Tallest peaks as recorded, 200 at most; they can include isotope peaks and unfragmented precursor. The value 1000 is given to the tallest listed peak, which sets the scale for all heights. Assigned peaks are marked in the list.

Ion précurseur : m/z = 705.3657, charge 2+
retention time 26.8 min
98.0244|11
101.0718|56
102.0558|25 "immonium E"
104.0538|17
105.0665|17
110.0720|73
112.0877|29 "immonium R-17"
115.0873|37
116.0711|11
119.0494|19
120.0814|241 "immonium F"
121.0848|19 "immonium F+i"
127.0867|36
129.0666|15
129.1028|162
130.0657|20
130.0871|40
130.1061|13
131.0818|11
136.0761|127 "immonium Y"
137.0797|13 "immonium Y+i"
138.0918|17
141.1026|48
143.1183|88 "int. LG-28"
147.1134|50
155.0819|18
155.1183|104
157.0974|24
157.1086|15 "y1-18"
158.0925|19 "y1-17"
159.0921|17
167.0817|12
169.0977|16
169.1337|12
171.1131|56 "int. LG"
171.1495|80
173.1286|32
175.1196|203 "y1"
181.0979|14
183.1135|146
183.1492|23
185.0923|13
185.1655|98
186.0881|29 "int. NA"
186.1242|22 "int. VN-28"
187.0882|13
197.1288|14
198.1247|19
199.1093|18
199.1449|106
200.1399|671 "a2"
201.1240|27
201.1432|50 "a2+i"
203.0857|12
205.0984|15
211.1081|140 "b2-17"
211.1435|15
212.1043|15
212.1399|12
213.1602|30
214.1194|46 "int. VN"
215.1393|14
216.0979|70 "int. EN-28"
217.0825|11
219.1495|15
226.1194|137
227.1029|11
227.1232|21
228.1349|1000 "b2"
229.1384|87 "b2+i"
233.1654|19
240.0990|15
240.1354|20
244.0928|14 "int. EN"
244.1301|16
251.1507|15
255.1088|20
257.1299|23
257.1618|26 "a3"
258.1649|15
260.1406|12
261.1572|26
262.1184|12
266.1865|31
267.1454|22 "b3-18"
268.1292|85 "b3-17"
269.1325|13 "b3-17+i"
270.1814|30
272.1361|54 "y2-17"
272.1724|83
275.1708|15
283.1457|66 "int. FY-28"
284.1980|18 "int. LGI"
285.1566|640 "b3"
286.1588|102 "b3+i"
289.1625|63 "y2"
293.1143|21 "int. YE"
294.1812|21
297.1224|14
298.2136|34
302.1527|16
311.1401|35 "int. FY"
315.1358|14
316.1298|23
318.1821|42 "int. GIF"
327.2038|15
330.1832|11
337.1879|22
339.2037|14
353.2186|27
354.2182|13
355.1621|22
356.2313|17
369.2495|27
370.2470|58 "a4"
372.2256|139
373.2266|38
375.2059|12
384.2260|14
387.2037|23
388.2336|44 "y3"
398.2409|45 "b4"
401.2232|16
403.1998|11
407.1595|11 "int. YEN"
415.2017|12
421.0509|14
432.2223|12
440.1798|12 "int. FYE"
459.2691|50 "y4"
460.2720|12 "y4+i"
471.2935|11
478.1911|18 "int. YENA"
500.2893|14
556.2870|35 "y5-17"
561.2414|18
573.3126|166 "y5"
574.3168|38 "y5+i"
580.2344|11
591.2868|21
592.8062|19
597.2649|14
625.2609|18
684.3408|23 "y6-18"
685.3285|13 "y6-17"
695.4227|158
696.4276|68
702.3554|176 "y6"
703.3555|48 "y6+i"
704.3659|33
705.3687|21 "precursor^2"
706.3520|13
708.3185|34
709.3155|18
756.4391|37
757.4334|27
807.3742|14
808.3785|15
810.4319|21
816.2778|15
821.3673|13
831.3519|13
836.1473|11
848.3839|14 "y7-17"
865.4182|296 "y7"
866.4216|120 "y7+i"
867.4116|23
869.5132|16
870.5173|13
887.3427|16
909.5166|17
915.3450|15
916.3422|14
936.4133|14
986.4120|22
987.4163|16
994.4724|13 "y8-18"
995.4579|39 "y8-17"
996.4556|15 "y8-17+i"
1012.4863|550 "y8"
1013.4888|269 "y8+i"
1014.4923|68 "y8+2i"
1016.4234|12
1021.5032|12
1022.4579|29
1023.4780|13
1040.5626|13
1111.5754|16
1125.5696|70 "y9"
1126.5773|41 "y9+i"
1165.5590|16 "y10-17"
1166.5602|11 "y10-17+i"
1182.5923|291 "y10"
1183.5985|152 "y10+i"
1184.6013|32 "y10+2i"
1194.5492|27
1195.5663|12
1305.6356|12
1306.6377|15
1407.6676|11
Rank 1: NLGIFYENAVNR
ID confidence: 0.99
PTMs: none; Elemental formula: C63H96N18O19; Cleavages seen: 10 of 11; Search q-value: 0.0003; Protein: NADPH-dependent 7-cyano-7-deazaguanine reductase (queF, A0A0K2G922); Protein's organism: Nitrospira moscoviensis; Observed mass: 1408.717 Da; Stretches of unproven order: N1-L2

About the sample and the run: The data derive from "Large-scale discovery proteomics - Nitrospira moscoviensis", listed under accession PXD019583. Species of origin: Nitrospira moscoviensis. The sample: strain: M-1; genome: NZ_CP011801.1; material: cells; medium: NOB mineral salts medium with nitrite; setting: membrane bioreactor, steady state; extract: membrane protein fraction (DDM solubilised). Enzyme used for proteolysis: trypsin. MS used: Q Exactive.